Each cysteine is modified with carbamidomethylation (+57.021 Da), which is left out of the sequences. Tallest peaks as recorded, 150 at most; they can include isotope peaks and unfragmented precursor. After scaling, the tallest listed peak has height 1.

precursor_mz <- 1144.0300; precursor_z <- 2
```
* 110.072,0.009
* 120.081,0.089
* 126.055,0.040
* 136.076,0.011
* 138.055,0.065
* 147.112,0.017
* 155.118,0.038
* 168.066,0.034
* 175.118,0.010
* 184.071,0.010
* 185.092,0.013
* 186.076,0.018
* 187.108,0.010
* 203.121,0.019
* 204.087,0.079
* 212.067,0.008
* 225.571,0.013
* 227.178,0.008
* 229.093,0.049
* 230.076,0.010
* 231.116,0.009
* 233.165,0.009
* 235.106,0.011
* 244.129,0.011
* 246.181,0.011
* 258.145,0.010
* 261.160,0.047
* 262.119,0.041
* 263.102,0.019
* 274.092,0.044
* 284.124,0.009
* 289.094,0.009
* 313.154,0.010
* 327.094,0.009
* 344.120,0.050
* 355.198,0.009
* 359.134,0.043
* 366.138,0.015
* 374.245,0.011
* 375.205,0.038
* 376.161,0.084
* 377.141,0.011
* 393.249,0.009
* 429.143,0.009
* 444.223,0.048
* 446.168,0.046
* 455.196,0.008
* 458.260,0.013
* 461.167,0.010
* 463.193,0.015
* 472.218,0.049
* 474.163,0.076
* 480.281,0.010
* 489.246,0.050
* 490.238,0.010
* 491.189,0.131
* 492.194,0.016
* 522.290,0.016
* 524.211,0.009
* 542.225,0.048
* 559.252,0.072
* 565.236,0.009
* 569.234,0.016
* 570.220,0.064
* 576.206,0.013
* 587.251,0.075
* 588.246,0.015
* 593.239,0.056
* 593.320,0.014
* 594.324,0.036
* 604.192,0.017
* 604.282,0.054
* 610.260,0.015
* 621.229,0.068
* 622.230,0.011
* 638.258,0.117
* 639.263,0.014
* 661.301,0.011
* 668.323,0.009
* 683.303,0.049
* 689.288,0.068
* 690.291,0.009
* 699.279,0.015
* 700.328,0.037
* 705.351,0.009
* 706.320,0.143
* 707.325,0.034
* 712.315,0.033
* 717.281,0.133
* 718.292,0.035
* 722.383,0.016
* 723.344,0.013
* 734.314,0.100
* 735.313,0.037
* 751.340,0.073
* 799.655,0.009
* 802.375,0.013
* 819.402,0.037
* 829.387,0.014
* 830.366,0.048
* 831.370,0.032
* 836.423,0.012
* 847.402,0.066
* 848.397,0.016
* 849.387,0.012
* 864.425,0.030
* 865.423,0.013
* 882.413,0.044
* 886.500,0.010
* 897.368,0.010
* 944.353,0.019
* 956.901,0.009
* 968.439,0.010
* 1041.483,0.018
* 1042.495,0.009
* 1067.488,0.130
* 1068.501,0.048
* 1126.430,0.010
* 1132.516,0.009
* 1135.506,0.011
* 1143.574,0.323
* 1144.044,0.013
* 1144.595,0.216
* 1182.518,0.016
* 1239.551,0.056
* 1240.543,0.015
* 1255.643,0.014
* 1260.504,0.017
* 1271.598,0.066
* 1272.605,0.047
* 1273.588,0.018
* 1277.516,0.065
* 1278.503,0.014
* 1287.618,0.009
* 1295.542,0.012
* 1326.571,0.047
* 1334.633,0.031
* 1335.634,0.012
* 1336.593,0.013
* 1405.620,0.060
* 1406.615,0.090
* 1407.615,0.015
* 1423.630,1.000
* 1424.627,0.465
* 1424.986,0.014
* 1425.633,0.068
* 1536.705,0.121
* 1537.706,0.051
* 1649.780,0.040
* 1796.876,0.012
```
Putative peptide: FDNNFLIPSGDGQCQNSFVK
Reliability: 0.99
Could also be: nothing close
Modifications: only the fixed ones | Theoretical neutral mass: 2286.0375 Da | Backbone bonds with an ion: 17 of 19 | Species: Homo sapiens | Observed mass: 2286.045 Da | Stretches of unproven order: F1-D2, G12-Q13
Labelled peaks: {"1423.630": "y13", "1424.627": "y13 M+1", "491.189": "b4", "1067.488": "y9", "1536.705": "y14", "638.258": "b5", "734.314": "b6-NH3", "120.081": "imm(F)", "376.161": "int. NNF", "474.163": "b4-NH3", "751.340": "b6", "621.229": "b5-NH3", "1425.633": "y13 M+2", "847.402": "b7-NH3", "1239.551": "y11", "1537.706": "y14 M+1", "489.246": "int. NNFL", "344.120": "int. DNN", "229.093": "int. NN", "261.160": "int. FL", "1326.571": "y12", "882.413": "y7", "359.134": "b3-H2O", "262.119": "int. NF", "1649.780": "y15", "375.205": "int. NFL", "735.313": "b6-NH3 M+1", "594.324": "y5", "712.315": "y13++", "864.425": "b7", "263.102": "b2", "147.112": "y1", "492.194": "b4 M+1", "1182.518": "y10", "722.383": "y6", "463.193": "a4", "610.260": "a5", "639.263": "b5 M+1", "723.344": "a6", "185.092": "int. PS", "865.423": "b7 M+1", "1796.876": "y16", "377.141": "b3", "235.106": "a2", "374.245": "int. FLI", "246.181": "y2", "622.230": "b5-NH3 M+1", "1135.506": "p-NH3++", "480.281": "y4", "230.076": "int. DN", "393.249": "y3", "705.351": "y6-NH3", "233.165": "int. FL-CO", "289.094": "int. QC", "355.198": "int. IPSG"}

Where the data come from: The sample comes from Homo sapiens. Sample details: material: urine; clinical group: healthy; extract: protein fraction (ultrafiltration retentate, digested); fraction: fraction 3-5; method: LC-MS/MS, Q Exactive. Precursors were fragmented using HCD.